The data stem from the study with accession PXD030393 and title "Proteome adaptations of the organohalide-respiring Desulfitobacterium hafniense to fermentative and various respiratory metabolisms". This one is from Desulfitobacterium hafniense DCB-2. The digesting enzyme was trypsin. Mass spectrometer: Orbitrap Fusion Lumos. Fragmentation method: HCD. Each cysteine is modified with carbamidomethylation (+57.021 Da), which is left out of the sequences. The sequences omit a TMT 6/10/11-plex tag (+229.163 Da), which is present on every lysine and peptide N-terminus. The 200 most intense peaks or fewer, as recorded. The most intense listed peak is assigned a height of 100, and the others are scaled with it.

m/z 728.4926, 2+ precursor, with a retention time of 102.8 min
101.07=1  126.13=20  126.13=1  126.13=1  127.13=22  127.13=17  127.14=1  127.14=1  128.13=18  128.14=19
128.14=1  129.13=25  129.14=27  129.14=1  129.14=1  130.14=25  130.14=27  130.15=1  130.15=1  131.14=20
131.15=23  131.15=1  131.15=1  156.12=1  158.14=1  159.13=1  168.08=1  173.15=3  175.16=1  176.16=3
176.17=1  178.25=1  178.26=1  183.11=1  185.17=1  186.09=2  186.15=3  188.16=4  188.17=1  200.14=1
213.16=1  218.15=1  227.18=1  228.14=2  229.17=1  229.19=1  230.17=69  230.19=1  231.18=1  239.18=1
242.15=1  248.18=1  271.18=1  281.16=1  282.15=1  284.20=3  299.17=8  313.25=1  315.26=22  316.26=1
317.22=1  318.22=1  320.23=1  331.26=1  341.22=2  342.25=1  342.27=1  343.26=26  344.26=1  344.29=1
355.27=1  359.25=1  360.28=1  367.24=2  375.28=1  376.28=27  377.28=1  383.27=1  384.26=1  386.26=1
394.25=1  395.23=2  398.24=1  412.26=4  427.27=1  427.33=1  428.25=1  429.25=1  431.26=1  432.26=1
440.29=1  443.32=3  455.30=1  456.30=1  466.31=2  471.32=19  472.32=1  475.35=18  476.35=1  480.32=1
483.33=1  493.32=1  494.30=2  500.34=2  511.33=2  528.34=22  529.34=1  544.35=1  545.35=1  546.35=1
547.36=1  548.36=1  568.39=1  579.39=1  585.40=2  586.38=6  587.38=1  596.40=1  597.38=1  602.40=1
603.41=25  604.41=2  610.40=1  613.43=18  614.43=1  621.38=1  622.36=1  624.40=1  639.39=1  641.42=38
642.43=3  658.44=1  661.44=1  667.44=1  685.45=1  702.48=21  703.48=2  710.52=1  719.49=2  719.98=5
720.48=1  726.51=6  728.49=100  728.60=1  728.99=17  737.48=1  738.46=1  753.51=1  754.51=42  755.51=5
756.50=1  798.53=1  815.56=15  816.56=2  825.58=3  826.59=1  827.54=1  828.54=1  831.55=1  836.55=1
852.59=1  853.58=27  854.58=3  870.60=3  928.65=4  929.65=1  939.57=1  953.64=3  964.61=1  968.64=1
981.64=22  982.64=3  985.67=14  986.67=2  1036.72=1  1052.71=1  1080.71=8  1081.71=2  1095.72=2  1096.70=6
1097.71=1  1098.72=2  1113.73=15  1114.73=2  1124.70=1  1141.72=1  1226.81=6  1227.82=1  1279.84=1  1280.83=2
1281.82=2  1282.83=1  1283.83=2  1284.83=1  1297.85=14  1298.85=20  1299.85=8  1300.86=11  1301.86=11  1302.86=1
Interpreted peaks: Q immonium 101.07; reporter ion 126.13; reporter ion 126.13; reporter ion 126.13; reporter ion 127.13; reporter ion 127.13; reporter ion 127.14; reporter ion 127.14; reporter ion 128.13; reporter ion 128.14; reporter ion 128.14; reporter ion 129.13; reporter ion 129.14; reporter ion 129.14; reporter ion 129.14; reporter ion 130.14; reporter ion 130.14; reporter ion 130.15; reporter ion 130.15; reporter ion 131.14; reporter ion 131.15; reporter ion 131.15; reporter ion 131.15; LV-CO internal 185.17; QG internal 186.09; VQ-CO internal 200.14; LV internal 213.16; LL internal 227.18; VQ internal 228.14; intact tag 230.17; intact tag iso1 231.18; GLL internal 284.20; QGL internal 299.17; a1+ 315.26; a1+ iso1 316.26; LVQ internal 341.22; b1+ 343.26; b1+ iso1 344.26; y1-NH3+ 359.25; y1+ 376.28; y1+ iso1 377.28; GLLV internal 383.27; QGLL internal 412.26; LVQV internal 440.29; a2+ 443.32; b2+ 471.32; b2+ iso1 472.32; y2+ 475.35; y2+ iso1 476.35; a3+ 500.34; b3+ 528.34; b3+ iso1 529.34; y3-H2O+ 585.40; y3-NH3+ 586.38; y3-NH3+ iso1 587.38; y3+ 603.41; y3+ iso1 604.41; a4+ 613.43; a4+ iso1 614.43; b4-NH3+ 624.40; b4+ 641.42; b4+ iso1 642.43; y4-NH3+ 685.45; y4+ 702.48; y4+ iso1 703.48; precursor-H2O++ 719.49; precursor-NH3++ 719.98; precursor-NH3++ iso1 720.48; a5+ 726.51; precursor++ 728.49; precursor++ iso1 728.99; b5-NH3+ 737.48; b5+ 754.51; b5+ iso1 755.51; y5-NH3+ 798.53; y5+ 815.56; y5+ iso1 816.56; a6+ 825.58; a6+ iso1 826.59; b6-NH3+ 836.55; b6+ 853.58; b6+ iso1 854.58; y6+ 928.65; y6+ iso1 929.65; a7+ 953.64; b7-NH3+ 964.61; y7-NH3+ 968.64; b7+ 981.64; b7+ iso1 982.64; y7+ 985.67; y7+ iso1 986.67; a8+ 1052.71; b8+ 1080.71; b8+ iso1 1081.71; y8-NH3+ 1096.70; y8-NH3+ iso1 1097.71; y8+ 1113.73; y8+ iso1 1114.73
Candidates:
  IQGLLVQVK (0.99)
Molecular formula: C62[13C]8H124N14[15N]2O16 | Intensity explained: 85% | Bond coverage: 8 of 8 | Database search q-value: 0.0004 | Observed mass: 1454.971 Da | Order taken from the database: none